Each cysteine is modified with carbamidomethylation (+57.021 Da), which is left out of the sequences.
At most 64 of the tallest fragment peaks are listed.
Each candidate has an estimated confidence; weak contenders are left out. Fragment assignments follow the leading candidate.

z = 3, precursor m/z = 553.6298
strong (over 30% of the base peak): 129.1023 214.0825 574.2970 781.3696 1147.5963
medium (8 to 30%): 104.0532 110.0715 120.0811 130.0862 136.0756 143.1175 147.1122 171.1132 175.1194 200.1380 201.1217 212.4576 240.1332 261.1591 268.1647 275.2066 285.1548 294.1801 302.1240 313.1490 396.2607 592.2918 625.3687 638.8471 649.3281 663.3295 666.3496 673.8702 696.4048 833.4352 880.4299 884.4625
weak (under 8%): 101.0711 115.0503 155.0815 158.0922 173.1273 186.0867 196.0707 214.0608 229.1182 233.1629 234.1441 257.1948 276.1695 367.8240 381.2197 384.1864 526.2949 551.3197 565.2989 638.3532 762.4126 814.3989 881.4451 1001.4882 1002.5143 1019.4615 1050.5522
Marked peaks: 120.0811 = imm F, 129.1023 = y1-H2O, 130.0862 = y1-NH3, 143.1175 = internal VA-CO, 147.1122 = y1, 155.0815 = internal PG, 171.1132 = internal VA, 186.0867 = a2, 196.0707 = b2-H2O, 200.1380 = internal AK, 214.0825 = b2, 257.1948 = y2-H2O, 268.1647 = internal PGL, 275.2066 = y2, 285.1548 = a3, 313.1490 = b3, 381.2197 = b8-H2O 2+, 384.1864 = b4, 396.2607 = internal VAKP, 551.3197 = y4, 565.2989 = y10-H2O 2+, 574.2970 = y10 2+, 638.3532 = y11 2+, 649.3281 = b7-NH3, 666.3496 = b7, 673.8702 = y12 2+, 762.4126 = b8-NH3, 781.3696 = y6, 880.4299 = y7, 1050.5522 = y9, 1147.5963 = y10
Proposed peptides: {"(fo)-ANVAKPGLVDDFEKK": "strong, 85%"}
Modified residues: formylation on the N-terminus
Elemental formula: C74H119N19O24
Calculated mass: 1657.8675 Da
Precursor error: +0.0 ppm
Protein match: ATP synthase peripheral stalk subunit d, mitochondrial (Atp5pd, Q9DCX2)

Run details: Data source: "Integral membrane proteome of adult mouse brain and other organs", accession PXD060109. Sampled organism(s): Mus musculus. Sample details: genotype: wild type; material: forebrain; extract: integral membrane fraction (carbonate-extracted); time: adult. Proteins were cut into peptides with trypsin.